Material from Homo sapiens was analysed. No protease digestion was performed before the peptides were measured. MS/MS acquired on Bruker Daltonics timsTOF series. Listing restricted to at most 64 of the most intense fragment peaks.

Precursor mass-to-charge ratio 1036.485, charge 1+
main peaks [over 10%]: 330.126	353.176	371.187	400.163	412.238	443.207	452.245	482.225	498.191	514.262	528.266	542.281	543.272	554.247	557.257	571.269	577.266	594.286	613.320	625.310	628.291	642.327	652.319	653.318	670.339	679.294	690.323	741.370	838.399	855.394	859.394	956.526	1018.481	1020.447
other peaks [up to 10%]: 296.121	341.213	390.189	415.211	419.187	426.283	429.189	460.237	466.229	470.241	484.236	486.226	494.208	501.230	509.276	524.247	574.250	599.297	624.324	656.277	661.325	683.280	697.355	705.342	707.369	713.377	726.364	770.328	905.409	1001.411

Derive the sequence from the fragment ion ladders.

Neutral precursor mass: 1035.478 Da, from m/z 1036.485 at charge 1+.

y ions: C-terminus first, starting mass water plus a proton (19.018):
y2 296.121: +277.103 = perhaps N + Y (order unknown)
y4 466.229: +170.108 = perhaps A + V, or G + L/I (order unknown)
y5 594.286: +128.057 = Q
y6 707.369: +113.083 = L/I
What remains between the final y ion and the whole peptide (MH+)? 329.12 = an unassigned stretch

b ions read from the N-terminal end; the starting point is a proton (1.007):
b? 330.126: +329.119 = an unassigned stretch
b? 443.207: +113.081 = L/I
b? 571.269: +128.062 = Q
b? 670.339: +99.070 = V
b? 741.370: +71.031 = A
b? 855.394: +114.024 = N
Last b ion to MH+ minus water: 163.08 = Y

So far the sequence reads <gap 329.119>LQVANY, with masses in place of the unread parts. L stands for leucine or isoleucine, which have the same mass.

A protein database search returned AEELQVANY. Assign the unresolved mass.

- AEE: calculated 329.122, observed 329.119
Whole peptide: calculated 1035.487 Da, measured 1035.478.

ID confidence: confident, 99%
Identified fragments: 296.121 -> y2+, 330.126 -> b3+, 341.213 -> internal-LQV, 353.176 -> internal-ELQ-H2O, 371.187 -> internal-ELQ, 415.211 -> a4+, 443.207 -> b4+, 466.229 -> y4+, 543.272 -> a5+, 554.247 -> b5-NH3+, 571.269 -> b5+, 577.266 -> y5-NH3+, 594.286 -> y5+, 652.319 -> b6-H2O+, 653.318 -> b6-NH3+, 670.339 -> b6+, 690.323 -> y6-NH3+, 707.369 -> y6+, 713.377 -> a7+, 741.370 -> b7+, 838.399 -> b8-NH3+, 855.394 -> b8+, 1018.481 -> parent-H2O+